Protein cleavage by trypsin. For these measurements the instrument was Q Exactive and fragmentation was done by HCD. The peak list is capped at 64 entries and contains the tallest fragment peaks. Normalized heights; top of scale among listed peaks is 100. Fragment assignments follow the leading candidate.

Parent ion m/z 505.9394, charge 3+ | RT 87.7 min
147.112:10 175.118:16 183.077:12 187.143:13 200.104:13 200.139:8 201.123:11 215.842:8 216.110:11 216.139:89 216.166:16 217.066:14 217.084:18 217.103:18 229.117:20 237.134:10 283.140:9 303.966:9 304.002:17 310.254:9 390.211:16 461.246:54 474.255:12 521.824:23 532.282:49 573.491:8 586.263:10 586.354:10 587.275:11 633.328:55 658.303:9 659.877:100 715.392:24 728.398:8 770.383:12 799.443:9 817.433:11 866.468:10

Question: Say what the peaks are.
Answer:
  175.118 y1
  390.211 y3
  461.246 y4
  532.282 y5
  633.328 y6
  229.117 b2
  586.263 b5
  770.383 b7
  728.398 y7-H2O
  799.443 y8-H2O
  201.123 a2

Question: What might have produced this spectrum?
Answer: LDVEEIALTAASQR (0.99)

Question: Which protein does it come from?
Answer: Gamma-parvin (PARVG, A0A3Q1MWG8), residues 187 to 200.

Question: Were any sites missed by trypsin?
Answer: No missed cleavages.

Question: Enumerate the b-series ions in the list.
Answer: b2, b5 and b7.

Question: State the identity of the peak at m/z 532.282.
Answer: That peak, m/z 532.282, is y5: the last 5 residues (AASQR), charge 1+.